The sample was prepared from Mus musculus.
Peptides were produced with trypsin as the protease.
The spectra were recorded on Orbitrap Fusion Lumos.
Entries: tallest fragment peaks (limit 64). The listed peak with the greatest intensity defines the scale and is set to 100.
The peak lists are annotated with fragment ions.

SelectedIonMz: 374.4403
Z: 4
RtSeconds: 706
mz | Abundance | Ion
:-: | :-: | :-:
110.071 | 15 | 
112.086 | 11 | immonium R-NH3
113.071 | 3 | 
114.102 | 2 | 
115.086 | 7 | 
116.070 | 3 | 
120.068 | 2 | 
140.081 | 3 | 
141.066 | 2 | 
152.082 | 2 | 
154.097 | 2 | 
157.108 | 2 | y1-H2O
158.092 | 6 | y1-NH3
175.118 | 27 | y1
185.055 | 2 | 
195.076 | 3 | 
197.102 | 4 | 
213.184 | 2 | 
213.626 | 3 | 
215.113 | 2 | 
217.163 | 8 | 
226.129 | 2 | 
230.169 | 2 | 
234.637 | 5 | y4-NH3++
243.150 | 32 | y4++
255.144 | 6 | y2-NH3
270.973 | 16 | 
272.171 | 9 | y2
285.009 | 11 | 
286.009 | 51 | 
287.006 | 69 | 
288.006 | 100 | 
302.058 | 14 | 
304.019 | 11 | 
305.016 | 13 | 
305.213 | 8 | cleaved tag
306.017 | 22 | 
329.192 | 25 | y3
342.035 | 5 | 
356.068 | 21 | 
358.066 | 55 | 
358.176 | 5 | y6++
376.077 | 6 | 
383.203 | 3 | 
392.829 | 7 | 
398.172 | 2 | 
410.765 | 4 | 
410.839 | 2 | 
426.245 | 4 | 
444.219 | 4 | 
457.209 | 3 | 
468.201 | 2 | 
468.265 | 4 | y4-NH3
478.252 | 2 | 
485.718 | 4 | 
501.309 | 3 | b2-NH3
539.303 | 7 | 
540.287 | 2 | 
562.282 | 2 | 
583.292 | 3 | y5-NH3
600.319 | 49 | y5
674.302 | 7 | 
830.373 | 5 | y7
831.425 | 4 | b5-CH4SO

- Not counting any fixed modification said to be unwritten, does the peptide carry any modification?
  Yes. Reportable: a TMTpro tag on the N-terminus and oxidation on M3.

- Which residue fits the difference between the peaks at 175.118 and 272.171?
  With a residue mass of 97.053, proline (P) matches the gap of 97.053.

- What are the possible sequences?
  [TMTpro]-RGM[Oxidation]DDDRGPR
Conf.: 99%

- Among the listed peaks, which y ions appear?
  y1, y2, y3, y4, y5, y6 and y7.

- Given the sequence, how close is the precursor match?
  The calculated m/z comes out at 374.4405, for an error of -0.6 ppm.

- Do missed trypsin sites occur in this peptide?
  2, located after R1 and R7.